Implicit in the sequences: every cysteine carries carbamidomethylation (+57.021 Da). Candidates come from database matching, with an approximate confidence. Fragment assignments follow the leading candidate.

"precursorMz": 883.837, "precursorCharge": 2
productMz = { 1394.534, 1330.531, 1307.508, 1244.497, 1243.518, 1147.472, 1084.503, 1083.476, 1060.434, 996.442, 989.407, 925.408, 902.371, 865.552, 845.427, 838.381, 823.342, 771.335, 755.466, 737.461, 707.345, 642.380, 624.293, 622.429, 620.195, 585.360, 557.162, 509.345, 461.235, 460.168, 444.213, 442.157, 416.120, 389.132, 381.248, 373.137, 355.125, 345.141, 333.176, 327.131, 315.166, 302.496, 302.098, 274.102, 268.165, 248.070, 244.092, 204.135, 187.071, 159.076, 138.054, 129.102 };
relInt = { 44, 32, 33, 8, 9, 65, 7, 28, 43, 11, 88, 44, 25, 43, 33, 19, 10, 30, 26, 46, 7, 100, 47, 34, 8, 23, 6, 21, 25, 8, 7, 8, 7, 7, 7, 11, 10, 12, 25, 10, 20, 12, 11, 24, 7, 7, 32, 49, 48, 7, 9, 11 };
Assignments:
204.14	y2 +GK
333.18	y3 +E
461.24	y4 +Q
624.29	y5 +Y
771.34	y6 +M[Oxidation]
902.37	y7 +M
989.41	y8 +S
1060.43	y9 +A
1147.47	y10 +S
1307.51	y11 +C
1394.53	y12 +S
187.07	b2 +AD
244.09	b3 +G
373.14	b4 +E
460.17	b5 +S
620.20	b6 +C
129.10	y1-H2O
315.17	y3-H2O
444.21	y4-NH3
925.41	y8-CH4SO
996.44	y9-CH4SO
1083.48	y10-CH4SO
1330.53	y12-CH4SO
355.13	b4-H2O
442.16	b5-H2O
159.08	a2
345.14	a4
248.07	int. SC
274.10	int. GES
302.10	int. DGE
389.13	int. DGES
Top hit: ADGESCSASMM[Oxidation]YQEGK, 95%
Share of listed intensity explained: 65% | Bonds covered: 13 of 15 | From protein: Antithrombin-III (SERPINC1, P01008) | Neutral mass: 1765.659 Da | Order not fixed by the main ion series: A1-D2, G15-K16

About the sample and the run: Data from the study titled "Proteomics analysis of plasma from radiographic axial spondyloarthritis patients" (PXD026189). The sample was sourced from Homo sapiens. Experimental condition: material: depleted plasma; treatment: adalimumab; clinical group: axial spondyloarthritis, non-responder. Proteolysis was carried out with trypsin. MS/MS acquired on Q Exactive HF.